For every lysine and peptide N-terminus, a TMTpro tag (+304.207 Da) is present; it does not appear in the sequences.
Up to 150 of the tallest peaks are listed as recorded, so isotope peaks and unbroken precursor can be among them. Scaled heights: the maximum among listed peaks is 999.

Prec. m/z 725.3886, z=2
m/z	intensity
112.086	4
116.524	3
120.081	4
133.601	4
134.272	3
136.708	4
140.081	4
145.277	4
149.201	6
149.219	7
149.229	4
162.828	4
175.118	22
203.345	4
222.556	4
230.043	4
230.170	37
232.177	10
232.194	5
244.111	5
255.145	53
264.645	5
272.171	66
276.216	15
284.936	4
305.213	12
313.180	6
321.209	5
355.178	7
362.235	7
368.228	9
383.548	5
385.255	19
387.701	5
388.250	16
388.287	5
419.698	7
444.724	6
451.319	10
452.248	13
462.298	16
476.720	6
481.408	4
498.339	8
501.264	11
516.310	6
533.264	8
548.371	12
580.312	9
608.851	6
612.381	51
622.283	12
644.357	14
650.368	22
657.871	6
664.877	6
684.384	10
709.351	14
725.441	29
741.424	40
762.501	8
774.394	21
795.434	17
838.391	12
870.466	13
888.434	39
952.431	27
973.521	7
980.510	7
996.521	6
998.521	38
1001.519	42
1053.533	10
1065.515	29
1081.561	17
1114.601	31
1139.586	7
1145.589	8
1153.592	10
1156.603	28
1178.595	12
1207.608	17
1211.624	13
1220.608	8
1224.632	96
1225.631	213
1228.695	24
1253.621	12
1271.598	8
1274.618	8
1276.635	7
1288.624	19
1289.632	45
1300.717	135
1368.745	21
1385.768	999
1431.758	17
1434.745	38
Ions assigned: 272.171 y2+, 255.145 y2-NH3+, 612.381 y5+, 1001.519 b6-CH4SO+, 741.424 y6+, 888.434 b5-CH4SO+, 998.521 y8+, 1114.601 b7-CH4SO+, 1065.515 b6+, 952.431 b5+, 175.118 y1+, 774.394 b4-CH4SO+, 385.255 y3+, 709.351 b3+, 870.466 y7+, 452.248 b1+, 305.213 whole tag, 1178.595 b7+, 838.391 b4+, 368.228 y3-NH3+, 580.312 b2+, 498.339 y4+, 980.510 y8-H2O+, 516.310 b2-CH4SO+, 112.086 R-NH3 immonium
Suggested sequence: M[+15.9949]QEENIIPR (99%)
Formula: C55[13C]7H105N15[15N]2O20S; Precursor mass error: +0.6 ppm; Explained intensity: 22%; Bonds covered: 8 of 8; From protein: Leucine-rich PPR motif-containing protein, mitochondrial (Lrpprc, Q6PB66); Position in protein: 980-988; Stretches of unproven order: none

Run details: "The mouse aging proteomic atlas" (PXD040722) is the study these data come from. Material from Mus musculus was analysed. enzyme=trypsin. MS used: Orbitrap Fusion Lumos.